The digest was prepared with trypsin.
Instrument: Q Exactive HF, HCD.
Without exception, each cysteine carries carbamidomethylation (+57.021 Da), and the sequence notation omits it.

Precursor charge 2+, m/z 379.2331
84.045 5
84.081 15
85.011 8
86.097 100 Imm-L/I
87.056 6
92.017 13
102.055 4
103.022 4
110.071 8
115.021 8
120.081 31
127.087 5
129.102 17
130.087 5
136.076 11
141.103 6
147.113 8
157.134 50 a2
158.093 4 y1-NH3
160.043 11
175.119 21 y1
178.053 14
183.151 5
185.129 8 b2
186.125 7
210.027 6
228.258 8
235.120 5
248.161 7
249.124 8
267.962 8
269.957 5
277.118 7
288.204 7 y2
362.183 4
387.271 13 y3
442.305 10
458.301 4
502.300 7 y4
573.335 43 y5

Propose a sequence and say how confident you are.
AIADVIR
How sure: highly likely
Lower-ranked matches: ALADVLR [less likely]

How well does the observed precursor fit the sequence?
+3.0 ppm, based on a calculated m/z of 379.2320.